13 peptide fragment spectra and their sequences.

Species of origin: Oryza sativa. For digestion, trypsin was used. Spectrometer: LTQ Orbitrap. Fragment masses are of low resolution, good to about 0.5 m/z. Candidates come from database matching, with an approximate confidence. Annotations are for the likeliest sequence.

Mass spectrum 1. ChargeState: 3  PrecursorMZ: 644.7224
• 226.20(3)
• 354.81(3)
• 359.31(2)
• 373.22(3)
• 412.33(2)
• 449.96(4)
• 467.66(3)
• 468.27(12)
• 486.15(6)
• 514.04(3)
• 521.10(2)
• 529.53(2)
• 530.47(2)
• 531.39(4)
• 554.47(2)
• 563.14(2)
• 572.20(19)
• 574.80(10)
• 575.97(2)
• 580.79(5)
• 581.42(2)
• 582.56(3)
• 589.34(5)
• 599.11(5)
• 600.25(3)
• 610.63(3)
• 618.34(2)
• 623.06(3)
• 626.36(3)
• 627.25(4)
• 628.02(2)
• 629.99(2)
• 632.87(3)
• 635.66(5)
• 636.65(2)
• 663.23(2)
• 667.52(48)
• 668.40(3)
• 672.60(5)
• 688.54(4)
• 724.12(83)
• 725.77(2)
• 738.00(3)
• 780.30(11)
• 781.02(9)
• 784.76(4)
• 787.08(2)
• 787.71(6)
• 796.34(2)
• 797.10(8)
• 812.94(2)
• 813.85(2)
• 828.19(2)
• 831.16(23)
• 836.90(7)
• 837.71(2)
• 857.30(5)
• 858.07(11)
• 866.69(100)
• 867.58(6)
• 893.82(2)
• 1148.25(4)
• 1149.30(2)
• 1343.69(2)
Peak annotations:
* 373.22 = b4
* 468.27 = b5-H2O
* 486.15 = b5
* 572.20 = y5-NH3 or y16-H2O^3
* 574.80 = y10^2
* 581.42 = b6-H2O
* 589.34 = y5
* 623.06 = b12^2
* 667.52 = y12^2
* 672.60 = b13^2
* 688.54 = y6
* 724.12 = y13^2
* 738.00 = b14^2
* 780.30 = y14^2
* 831.16 = y15^2
* 836.90 = b16^2
* 866.69 = y16^2
* 1343.69 = b13
Plausible peptides:
1. TVATIIGKPEAYVMVVLK, probability 0.99
Explained intensity: 69% | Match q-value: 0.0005 | Order not shown by the fragments: T1-V2, G7-K8, P9-Y12, L17-K18

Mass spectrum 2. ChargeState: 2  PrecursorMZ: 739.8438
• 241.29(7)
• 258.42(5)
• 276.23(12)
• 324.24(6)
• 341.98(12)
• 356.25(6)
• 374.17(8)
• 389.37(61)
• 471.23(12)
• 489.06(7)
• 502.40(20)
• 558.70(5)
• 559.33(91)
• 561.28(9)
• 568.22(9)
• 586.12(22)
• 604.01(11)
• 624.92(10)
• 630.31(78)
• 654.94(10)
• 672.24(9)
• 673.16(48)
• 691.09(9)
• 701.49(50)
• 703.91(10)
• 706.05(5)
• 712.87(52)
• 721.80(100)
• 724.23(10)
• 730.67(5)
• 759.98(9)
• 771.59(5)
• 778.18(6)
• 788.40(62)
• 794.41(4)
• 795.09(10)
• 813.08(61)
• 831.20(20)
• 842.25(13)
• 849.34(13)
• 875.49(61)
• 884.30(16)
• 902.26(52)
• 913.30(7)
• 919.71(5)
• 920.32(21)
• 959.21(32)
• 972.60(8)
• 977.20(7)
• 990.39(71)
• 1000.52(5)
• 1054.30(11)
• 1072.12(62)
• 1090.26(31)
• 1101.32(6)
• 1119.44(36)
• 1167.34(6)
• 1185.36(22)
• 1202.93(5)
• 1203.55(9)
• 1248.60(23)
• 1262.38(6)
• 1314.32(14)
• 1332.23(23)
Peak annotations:
* 276.23 = y2
* 341.98 = b3-H2O
* 389.37 = y3
* 471.23 = b4-H2O
* 489.06 = b4
* 502.40 = y4
* 559.33 = y5
* 586.12 = b5-H2O
* 604.01 = b5
* 624.92 = y12^2
* 630.31 = y6
* 673.16 = b6-H2O
* 691.09 = b6
* 701.49 = y7
* 730.67 = precursor-H2O^2
* 771.59 = y8-NH3
* 778.18 = b7
* 788.40 = y8
* 831.20 = b8-H2O
* 849.34 = b8
* 875.49 = y9
* 902.26 = b9-H2O
* 920.32 = b9
* 972.60 = y10-H2O
* 977.20 = b10
* 990.39 = y10
* 1090.26 = b11
* 1119.44 = y11
* 1185.36 = b12-H2O
* 1203.55 = b12
* 1248.60 = y12
Plausible peptides:
1. ETEEDSSAAGLLEK, probability 0.99
Explained intensity: 62% | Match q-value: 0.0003 | Order not shown by the fragments: E1-T2, E13-K14

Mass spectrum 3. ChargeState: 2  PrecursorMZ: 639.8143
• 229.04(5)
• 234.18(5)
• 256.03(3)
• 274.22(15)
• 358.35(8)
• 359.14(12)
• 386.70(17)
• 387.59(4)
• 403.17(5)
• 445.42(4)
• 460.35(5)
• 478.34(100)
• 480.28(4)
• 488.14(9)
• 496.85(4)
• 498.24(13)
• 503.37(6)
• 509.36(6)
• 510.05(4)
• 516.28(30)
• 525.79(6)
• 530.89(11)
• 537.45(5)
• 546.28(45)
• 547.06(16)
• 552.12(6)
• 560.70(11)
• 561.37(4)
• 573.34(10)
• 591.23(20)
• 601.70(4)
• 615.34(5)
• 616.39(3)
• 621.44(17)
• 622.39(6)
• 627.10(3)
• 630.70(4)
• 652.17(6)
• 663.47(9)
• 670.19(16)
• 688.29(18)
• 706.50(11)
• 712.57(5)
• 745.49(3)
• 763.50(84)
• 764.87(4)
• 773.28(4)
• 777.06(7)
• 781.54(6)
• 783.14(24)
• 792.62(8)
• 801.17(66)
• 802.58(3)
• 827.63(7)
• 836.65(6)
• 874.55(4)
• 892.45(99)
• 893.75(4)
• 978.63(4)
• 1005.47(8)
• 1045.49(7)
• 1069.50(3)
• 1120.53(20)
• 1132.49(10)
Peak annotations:
* 234.18 = y2
* 256.03 = b3-H2O
* 274.22 = b3
* 359.14 = a4
* 460.35 = y4-H2O
* 478.34 = y4
* 488.14 = a5
* 498.24 = b5-H2O
* 503.37 = y9^2
* 516.28 = b5
* 560.70 = y10^2
* 573.34 = b6
* 591.23 = y5
* 670.19 = b7-H2O
* 688.29 = b7
* 706.50 = y6
* 745.49 = y7-H2O
* 763.50 = y7
* 801.17 = b8
* 874.55 = y8-H2O
* 892.45 = y8
* 1005.47 = y9
* 1045.49 = b10
* 1120.53 = y10
* 1132.49 = b11
Plausible peptides:
1. SADIEGDLPFSK, probability 0.99
Explained intensity: 66% | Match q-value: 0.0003 | Order not shown by the fragments: S1-A2, P9-F10

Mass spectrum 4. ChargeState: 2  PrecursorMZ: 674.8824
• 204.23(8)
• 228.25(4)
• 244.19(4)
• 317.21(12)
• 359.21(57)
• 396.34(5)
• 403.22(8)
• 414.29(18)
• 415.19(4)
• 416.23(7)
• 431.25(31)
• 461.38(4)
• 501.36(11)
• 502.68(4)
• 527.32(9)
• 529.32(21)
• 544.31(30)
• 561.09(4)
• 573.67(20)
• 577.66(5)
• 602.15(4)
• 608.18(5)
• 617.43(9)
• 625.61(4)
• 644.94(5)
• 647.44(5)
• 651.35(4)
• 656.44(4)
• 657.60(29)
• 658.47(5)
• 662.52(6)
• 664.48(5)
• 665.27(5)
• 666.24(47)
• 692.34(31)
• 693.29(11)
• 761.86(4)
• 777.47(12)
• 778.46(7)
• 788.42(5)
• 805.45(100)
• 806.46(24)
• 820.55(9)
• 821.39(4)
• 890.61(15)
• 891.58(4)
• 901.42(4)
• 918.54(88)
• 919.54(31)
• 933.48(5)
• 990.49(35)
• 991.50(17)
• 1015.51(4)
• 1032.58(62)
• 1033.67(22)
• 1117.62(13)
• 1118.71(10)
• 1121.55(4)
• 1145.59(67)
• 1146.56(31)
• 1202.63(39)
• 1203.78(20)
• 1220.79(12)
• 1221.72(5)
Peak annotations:
* 204.23 = y2
* 244.19 = b2
* 317.21 = y3
* 359.21 = b3
* 403.22 = b7^2
* 414.29 = y4-NH3
* 415.19 = y4-NH3 isotope
* 416.23 = b4
* 431.25 = y4
* 501.36 = a5
* 527.32 = y5-NH3
* 529.32 = b5
* 544.31 = y5
* 657.60 = y6
* 658.47 = y6 isotope
* 666.24 = precursor-H2O^2
* 692.34 = b6
* 693.29 = b6 isotope
* 777.47 = a7
* 788.42 = b7-NH3
* 805.45 = b7
* 806.46 = b7 isotope
* 820.55 = y7
* 821.39 = y7 isotope
* 901.42 = b8-NH3
* 918.54 = b8
* 919.54 = b8 isotope
* 933.48 = y8
* 990.49 = y9
* 991.50 = y9 isotope
* 1015.51 = b9-NH3
* 1032.58 = b9
* 1033.67 = b9 isotope
* 1117.62 = a10
* 1145.59 = b10
* 1146.56 = b10 isotope
* 1202.63 = b11
* 1203.78 = b11 isotope
Plausible peptides:
1. RSDGIYIINLGK, probability 0.99
Explained intensity: 85% | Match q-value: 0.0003 | Order not shown by the fragments: R1-S2

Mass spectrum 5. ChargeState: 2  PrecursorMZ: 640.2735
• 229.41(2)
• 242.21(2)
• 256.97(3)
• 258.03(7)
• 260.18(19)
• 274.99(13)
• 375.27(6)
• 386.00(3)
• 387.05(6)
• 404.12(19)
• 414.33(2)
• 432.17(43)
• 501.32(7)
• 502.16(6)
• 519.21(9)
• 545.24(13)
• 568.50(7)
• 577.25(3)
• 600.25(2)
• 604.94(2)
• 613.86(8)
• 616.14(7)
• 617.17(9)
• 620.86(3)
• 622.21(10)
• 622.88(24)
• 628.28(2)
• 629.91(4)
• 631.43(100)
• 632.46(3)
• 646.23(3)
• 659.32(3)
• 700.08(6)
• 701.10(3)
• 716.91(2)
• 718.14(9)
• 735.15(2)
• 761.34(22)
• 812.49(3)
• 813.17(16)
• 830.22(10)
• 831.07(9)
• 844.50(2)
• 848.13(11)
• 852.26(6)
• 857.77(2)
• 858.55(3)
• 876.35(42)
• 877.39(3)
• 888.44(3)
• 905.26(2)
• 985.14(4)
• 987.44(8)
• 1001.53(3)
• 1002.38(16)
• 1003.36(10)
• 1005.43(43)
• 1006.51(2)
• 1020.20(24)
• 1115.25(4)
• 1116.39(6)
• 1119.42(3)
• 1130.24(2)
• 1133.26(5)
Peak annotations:
* 242.21 = y2-H2O
* 256.97 = b2-H2O
* 258.03 = b2-NH3
* 260.18 = y2
* 274.99 = b2
* 375.27 = y3
* 386.00 = b3-H2O
* 387.05 = b3-NH3
* 404.12 = b3
* 432.17 = y4
* 519.21 = b4
* 545.24 = y5
* 616.14 = b5-H2O
* 617.17 = b5-NH3
* 628.28 = y6-H2O
* 631.43 = precursor-H2O^2
* 646.23 = y6
* 718.14 = b6-NH3
* 735.15 = b6
* 761.34 = y7
* 830.22 = b7-H2O
* 848.13 = b7
* 876.35 = y8
* 877.39 = y8 isotope
* 905.26 = b8
* 987.44 = y9-H2O
* 1002.38 = b9-H2O
* 1003.36 = b9-H2O isotope
* 1005.43 = y9
* 1006.51 = y9 isotope
* 1020.20 = b9
* 1116.39 = b10-NH3
* 1119.42 = y10
* 1133.26 = b10
Plausible peptides:
1. C(cam)NEDDTIGDLK, probability 0.99
Explained intensity: 76% | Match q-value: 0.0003 | Order not shown by the fragments: none

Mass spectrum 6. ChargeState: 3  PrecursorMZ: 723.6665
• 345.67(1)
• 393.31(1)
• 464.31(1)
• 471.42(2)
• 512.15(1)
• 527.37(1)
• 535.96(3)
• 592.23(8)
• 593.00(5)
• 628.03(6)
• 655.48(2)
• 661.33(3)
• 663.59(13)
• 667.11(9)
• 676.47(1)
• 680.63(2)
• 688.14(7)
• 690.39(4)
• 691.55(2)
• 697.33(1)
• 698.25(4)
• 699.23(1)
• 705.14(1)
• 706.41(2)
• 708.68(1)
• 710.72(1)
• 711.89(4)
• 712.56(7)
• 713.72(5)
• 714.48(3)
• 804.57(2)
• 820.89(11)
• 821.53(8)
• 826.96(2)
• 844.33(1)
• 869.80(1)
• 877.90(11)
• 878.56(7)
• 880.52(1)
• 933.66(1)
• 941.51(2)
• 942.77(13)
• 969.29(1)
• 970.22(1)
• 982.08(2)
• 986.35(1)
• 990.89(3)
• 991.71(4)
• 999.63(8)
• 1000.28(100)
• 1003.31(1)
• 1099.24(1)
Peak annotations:
* 535.96 = y9^2
* 592.23 = y10^2
* 628.03 = y11^2
* 663.59 = y12^2
* 667.11 = y17^3
* 690.39 = y6
* 691.55 = y6 isotope
* 698.25 = b6-NH3
* 699.23 = b6-NH3 isotope
* 804.57 = y7
* 820.89 = y14^2
* 877.90 = y15^2
* 942.77 = y16^2
* 1000.28 = y17^2
Plausible peptides:
1. GIDENWEAALEHNPEAFAR, probability 0.99
Explained intensity: 65% | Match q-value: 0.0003 | Order not shown by the fragments: G1-I2, W6-E7, E11-H12, P14-R19

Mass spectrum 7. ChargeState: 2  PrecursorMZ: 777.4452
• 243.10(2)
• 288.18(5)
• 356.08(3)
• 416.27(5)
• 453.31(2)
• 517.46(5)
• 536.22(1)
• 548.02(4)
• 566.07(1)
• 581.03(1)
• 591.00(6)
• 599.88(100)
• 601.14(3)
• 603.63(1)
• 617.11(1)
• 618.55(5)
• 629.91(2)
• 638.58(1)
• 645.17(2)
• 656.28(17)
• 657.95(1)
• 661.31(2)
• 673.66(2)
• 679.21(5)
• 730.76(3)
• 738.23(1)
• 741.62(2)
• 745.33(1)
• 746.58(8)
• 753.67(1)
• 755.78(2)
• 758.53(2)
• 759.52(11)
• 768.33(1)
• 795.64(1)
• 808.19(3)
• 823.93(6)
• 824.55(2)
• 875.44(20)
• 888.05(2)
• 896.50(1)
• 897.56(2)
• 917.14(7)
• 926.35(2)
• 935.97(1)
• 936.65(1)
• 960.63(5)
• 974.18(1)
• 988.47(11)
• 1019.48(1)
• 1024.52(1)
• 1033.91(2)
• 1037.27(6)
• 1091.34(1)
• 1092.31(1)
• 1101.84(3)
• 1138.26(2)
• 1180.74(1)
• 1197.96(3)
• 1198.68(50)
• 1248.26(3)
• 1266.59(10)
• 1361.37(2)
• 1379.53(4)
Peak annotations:
* 288.18 = y2
* 356.08 = b3
* 416.27 = y3
* 517.46 = y4
* 591.00 = y10-H2O^2
* 599.88 = y10^2
* 618.55 = y5
* 656.28 = y11^2
* 661.31 = b6-H2O
* 679.21 = b6
* 746.58 = y6
* 875.44 = y7
* 988.47 = y8
* 1101.84 = y9
* 1198.68 = y10
* 1266.59 = b11
* 1379.53 = b12
Plausible peptides:
1. EIIPLLEQTTQLR, probability 0.99
Explained intensity: 70% | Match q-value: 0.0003 | Order not shown by the fragments: E1-I2

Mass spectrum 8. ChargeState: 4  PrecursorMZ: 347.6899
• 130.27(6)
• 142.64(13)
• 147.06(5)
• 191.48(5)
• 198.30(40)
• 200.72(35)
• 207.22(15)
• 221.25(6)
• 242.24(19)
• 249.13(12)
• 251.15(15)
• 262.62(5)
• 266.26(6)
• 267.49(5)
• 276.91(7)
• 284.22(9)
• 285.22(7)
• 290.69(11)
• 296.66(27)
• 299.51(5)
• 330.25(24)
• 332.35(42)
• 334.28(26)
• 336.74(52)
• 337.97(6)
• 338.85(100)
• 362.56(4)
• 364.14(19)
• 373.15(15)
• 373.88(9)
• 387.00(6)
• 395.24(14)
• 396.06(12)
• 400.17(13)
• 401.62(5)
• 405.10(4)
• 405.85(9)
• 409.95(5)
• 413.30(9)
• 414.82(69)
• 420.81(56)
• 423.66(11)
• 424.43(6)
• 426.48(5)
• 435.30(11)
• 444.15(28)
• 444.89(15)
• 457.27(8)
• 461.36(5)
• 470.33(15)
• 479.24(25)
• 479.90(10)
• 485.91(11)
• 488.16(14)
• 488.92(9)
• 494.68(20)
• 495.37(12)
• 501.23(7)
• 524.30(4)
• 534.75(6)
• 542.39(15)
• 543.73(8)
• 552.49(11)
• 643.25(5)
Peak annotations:
* 147.06 = y1
* 200.72 = b3^2
* 207.22 = y3^2
* 251.15 = b4^2
* 266.26 = y2-H2O
* 284.22 = y2
* 373.15 = b6^2
* 400.17 = b3
* 413.30 = y3
* 414.82 = b10^3 or b7-H2O^2
* 423.66 = b7^2
* 444.15 = y7^2
* 488.16 = b8^2
* 494.68 = y8^2
* 501.23 = b4
* 524.30 = y4-H2O
* 542.39 = y4
* 552.49 = y9^2
* 643.25 = y5
Plausible peptides:
1. RKDTPFTEEHK, probability 0.99
Explained intensity: 30% | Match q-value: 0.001 | Order not shown by the fragments: R1-K2, P5-F6

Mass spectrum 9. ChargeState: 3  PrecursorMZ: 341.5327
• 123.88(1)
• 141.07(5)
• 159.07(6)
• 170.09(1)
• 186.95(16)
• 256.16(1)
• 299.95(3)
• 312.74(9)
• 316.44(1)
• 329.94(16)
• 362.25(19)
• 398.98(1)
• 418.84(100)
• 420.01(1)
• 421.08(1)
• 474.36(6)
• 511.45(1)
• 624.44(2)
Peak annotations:
* 159.07 = a2
* 186.95 = b2
* 299.95 = b3
* 312.74 = y5^2
* 362.25 = y6^2
* 418.84 = y7^2
* 474.36 = y8-H2O^2
* 624.44 = y5
Plausible peptides:
1. GEIVIHAQR, probability 0.99
Explained intensity: 84% | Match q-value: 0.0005 | Order not shown by the fragments: G1-E2, I5-R9

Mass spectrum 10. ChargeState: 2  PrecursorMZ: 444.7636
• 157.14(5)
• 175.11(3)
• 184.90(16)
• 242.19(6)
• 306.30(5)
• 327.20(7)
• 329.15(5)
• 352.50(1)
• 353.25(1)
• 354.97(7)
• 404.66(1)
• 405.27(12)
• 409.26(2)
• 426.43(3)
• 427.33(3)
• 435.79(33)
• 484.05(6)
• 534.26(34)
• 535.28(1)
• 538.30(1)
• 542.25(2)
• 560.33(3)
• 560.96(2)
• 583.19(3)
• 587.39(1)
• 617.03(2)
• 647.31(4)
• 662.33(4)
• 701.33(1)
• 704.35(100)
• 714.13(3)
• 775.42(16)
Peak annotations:
* 175.11 = y1
* 184.90 = b2
* 242.19 = b3
* 306.30 = y2
* 327.20 = a4
* 405.27 = y3
* 435.79 = precursor-H2O^2
* 484.05 = b5
* 534.26 = y4
* 535.28 = y4 isotope
* 583.19 = b6
* 647.31 = y5
* 704.35 = y6
* 775.42 = y7
Plausible peptides:
1. IAGLEVMR, probability 0.99
Explained intensity: 84% | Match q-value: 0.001 | Order not shown by the fragments: none

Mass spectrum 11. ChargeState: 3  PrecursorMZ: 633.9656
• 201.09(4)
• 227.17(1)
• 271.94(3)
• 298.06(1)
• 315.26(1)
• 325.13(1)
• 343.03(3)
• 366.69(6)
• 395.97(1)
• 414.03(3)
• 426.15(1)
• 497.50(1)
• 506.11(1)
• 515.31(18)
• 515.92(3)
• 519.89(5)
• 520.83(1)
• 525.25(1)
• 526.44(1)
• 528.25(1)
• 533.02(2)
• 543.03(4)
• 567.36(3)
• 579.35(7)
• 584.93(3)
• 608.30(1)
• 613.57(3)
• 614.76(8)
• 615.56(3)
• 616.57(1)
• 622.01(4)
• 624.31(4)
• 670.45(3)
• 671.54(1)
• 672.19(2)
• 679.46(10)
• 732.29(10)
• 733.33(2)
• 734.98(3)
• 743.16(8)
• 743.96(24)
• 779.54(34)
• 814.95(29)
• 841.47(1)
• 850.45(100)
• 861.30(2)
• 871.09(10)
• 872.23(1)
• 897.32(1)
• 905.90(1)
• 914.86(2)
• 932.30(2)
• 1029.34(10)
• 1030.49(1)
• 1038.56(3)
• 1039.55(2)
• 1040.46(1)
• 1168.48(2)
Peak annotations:
* 201.09 = b2
* 271.94 = b3
* 343.03 = b4
* 366.69 = y6^2
* 414.03 = b5
* 515.31 = y9^2
* 543.03 = b6
* 567.36 = y16^3
* 579.35 = y10^2
* 584.93 = b12^2
* 614.76 = y11^2
* 624.31 = b13-H2O^2
* 672.19 = b7
* 679.46 = y12^2
* 732.29 = y6
* 733.33 = y6 isotope
* 743.16 = b8
* 743.96 = y13^2
* 779.54 = y14^2
* 814.95 = y15^2
* 850.45 = y16^2
* 871.09 = b9
* 872.23 = b9 isotope
* 1029.34 = y9
* 1030.49 = y9 isotope
* 1168.48 = b12
Plausible peptides:
1. AEAAAEEAKPAEPETEEK, probability 0.99
Explained intensity: 84% | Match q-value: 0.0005 | Order not shown by the fragments: A1-E2, P10-E12, P13-K18

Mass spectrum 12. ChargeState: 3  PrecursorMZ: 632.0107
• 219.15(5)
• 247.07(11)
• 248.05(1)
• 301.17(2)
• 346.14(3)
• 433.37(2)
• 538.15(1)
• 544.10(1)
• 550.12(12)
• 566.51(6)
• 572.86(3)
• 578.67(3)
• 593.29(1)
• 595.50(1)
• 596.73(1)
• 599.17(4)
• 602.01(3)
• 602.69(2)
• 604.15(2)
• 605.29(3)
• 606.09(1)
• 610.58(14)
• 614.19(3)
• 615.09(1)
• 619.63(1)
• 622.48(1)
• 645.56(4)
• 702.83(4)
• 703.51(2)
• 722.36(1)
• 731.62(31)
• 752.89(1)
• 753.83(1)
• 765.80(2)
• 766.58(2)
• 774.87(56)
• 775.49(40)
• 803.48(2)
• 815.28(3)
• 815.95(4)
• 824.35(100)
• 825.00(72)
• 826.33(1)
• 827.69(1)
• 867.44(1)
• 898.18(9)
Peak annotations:
* 219.15 = a2
* 247.07 = b2
* 346.14 = b3
* 433.37 = b4
* 550.12 = y17^3
* 566.51 = y11^2
* 572.86 = b13-H2O^2
* 599.17 = y18^3
* 602.01 = y12^2
* 605.29 = b6
* 606.09 = b6 isotope
* 645.56 = y13^2
* 702.83 = y14^2
* 731.62 = y15^2
* 774.87 = y16^2
* 803.48 = y7
* 824.35 = y17^2
* 898.18 = y18^2
Plausible peptides:
1. VFVSGDSAGGTIAHHLAVR, probability 0.99
Explained intensity: 61% | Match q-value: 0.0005 | Order not shown by the fragments: G9-I12, A13-R19

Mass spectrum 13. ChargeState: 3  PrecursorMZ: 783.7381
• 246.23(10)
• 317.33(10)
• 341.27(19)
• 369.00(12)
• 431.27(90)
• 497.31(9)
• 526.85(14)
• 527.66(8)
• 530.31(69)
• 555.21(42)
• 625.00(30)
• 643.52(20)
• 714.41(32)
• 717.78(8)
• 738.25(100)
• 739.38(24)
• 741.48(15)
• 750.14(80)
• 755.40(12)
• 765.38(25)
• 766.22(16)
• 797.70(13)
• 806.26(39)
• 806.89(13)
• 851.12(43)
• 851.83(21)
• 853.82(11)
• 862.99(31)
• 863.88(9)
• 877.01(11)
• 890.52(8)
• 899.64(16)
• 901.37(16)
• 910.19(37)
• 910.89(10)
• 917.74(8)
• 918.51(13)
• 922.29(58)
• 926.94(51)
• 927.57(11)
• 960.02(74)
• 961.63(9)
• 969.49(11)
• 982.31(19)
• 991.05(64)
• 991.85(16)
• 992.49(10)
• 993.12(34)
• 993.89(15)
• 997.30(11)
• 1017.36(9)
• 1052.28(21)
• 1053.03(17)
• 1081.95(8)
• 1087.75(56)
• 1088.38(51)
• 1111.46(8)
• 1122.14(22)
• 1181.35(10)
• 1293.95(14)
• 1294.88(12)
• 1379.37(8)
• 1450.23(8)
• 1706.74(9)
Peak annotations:
* 246.23 = y2
* 369.00 = b4
* 431.27 = y4
* 497.31 = b10^2 or b5
* 530.31 = y5
* 625.00 = b6
* 714.41 = y13^2
* 738.25 = b7
* 739.38 = b7 isotope
* 750.14 = y14^2
* 806.26 = y15^2
* 851.12 = b8
* 853.82 = b16^2 or y16-H2O^2
* 862.99 = y16^2
* 901.37 = b17-H2O^2
* 910.19 = b17^2
* 922.29 = b9
* 926.94 = y17^2
* 960.02 = b18^2
* 991.05 = y18^2
* 1017.36 = b19^2
* 1052.28 = b20^2
* 1087.75 = b21^2
* 1111.46 = y21-NH3^2
* 1379.37 = b13
* 1706.74 = b16
Plausible peptides:
1. (pyro)-QSGIQQLLAAEQEAQQIVNAAR, probability 0.99
Explained intensity: 63% | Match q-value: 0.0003 | Order not shown by the fragments: Q1-I4, A10-E13, A14-Q16